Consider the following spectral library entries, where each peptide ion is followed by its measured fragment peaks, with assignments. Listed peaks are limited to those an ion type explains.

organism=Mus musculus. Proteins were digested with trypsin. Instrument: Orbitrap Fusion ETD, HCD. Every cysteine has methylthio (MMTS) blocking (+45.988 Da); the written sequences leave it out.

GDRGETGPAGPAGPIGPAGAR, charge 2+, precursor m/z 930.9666
  175.119:233 <y1>
  511.270:211 <y6-NH3>
  515.222:231 <b5>
  528.291:145 <y6>
  655.274:353 <b7-H2O>
  658.324:106 <b15-H2O++>
  673.291:101 <b7>
  738.429:103 <y8>
  795.436:259 <y9>
  836.432:95 <y19-NH3++>
  844.948:1000 <y19++>
  898.400:149 <b10>
  921.967:376 <precursor-H2O++>
  922.468:494 <precursor-NH3++>
  946.507:109 <y11-NH3>
  963.538:290 <y11>
  1066.493:125 <b12>
  1123.511:110 <b13>
  1188.659:200 <y14>
  1245.674:199 <y15>
  1246.682:213 <y15 13C>
  1305.651:125 <a15>
  1333.657:170 <b15>
  1346.717:289 <y16>
  1390.683:129 <b16>
  1532.789:208 <y18>
Assignment confidence: 99%